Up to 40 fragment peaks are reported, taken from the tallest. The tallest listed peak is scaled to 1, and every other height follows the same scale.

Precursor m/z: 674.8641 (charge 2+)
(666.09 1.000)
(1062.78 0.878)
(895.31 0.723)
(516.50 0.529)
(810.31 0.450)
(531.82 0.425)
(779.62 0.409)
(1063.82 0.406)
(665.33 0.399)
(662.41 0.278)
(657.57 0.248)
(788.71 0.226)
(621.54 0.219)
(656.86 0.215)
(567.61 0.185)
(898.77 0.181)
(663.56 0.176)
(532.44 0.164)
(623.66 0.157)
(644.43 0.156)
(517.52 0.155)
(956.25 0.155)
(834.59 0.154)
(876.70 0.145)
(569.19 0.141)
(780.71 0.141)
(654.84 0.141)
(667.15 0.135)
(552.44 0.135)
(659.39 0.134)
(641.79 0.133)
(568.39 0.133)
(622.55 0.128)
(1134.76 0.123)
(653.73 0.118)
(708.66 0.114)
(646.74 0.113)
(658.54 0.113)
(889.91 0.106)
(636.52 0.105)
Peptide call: GGTAPSVASFSVLR (90%)
Modifications: none
Molecular formula: C59H97N17O19
Monoisotopic mass: 1347.7147 Da
Precursor error: -0.8 ppm
Explained intensity: 40%
Bonds covered: 6 of 13
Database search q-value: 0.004
Neutral mass: 1347.714 Da
Stretches of unproven order: G2-T3, P5-V7, F10-R14
Ion assignments: y10(2+) = 531.82; b7-H2O = 552.44; y11(2+) = 567.61; y5 = 621.54; y13(2+) = 646.74; precursor-H2O(2+) = 666.09; y6 = 708.66; y7 = 779.62; y7 13C = 780.71; y10 = 1062.78; y10 13C = 1063.82

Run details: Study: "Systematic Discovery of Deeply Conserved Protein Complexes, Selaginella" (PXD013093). Taxon: Selaginella moellendorffii. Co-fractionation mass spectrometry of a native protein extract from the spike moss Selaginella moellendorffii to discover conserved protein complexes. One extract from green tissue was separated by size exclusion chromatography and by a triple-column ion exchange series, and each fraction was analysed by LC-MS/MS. Sample conditions: run type: fraction series; material: green tissue; extract: native protein extract, size exclusion chromatography; fraction: SEC fraction 05. The proteins had been digested by trypsin. MS instrument: Orbitrap Fusion Lumos. Fragment masses are of low resolution, good to about 0.5 m/z.